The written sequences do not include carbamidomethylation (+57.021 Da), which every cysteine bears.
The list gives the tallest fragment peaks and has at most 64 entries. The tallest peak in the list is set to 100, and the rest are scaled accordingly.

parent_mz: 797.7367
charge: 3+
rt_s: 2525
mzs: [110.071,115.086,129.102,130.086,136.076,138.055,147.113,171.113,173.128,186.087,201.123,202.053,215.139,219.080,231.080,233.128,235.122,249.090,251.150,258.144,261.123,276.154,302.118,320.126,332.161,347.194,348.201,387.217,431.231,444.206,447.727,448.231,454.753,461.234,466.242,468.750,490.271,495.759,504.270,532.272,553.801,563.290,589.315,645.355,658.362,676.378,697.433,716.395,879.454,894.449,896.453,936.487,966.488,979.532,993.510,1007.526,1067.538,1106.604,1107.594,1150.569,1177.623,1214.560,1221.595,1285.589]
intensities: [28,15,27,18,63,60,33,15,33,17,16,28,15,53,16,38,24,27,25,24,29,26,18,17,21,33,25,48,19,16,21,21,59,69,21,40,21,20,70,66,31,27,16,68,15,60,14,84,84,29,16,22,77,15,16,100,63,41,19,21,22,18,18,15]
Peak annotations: 147.11 -> y1, 276.15 -> y2, 347.19 -> y3, 461.23 -> y4, 532.27 -> y5, 645.36 -> y6, 716.40 -> y7, 879.45 -> y8, 966.49 -> y9, 1067.54 -> y10, 1214.56 -> y11, 1285.59 -> y12, 348.20 -> b3, 676.38 -> b6, 387.22 -> b7++, 936.49 -> b8, 468.75 -> b8++, 1007.53 -> b9, 504.27 -> b9++, 1106.60 -> b10, 553.80 -> b10++, 1177.62 -> b11, 589.32 -> b11++, 129.10 -> y1-H2O, 130.09 -> y1-NH3, 258.14 -> y2-H2O, 444.21 -> y4-NH3, 431.23 -> y8-H2O++, 1150.57 -> y11-CH4SO, 658.36 -> b6-H2O, 495.76 -> b9-NH3++, 979.53 -> a9, 171.11 -> int AV, 186.09 -> int AN, 215.14 -> int LT, 219.08 -> int AM[+15.9949], 231.08 -> int M[+15.9949]T-H2O, 233.13 -> int PY-CO, 249.09 -> int M[+15.9949]T, 251.15 -> int HL, 261.12 -> int PY, 302.12 -> int AM[+15.9949]T-H2O, 320.13 -> int AM[+15.9949]T, 332.16 -> int PYA, 466.24 -> int HLTN, 563.29 -> int PHLTN, 110.07 -> imm. H, 136.08 -> imm. Y
Peptide call: LPHLTNPYAVAM[+15.9949]TSYALANAEK
Certainty: firm
Formula: C107H167N27O33S; Precursor error: -2.4 ppm; Matched intensity: 81%; Bonds covered: 17 of 21; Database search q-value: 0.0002; Precursor neutral mass: 2390.188 Da; Order not shown by the fragments: L1-H3, L4-N6

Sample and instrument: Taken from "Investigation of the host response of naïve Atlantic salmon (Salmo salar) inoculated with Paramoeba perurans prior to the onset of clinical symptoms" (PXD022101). Derived from Salmo salar. Peptides were produced with trypsin as the protease. Spectra were acquired by HCD fragmentation; the instrument was Q Exactive.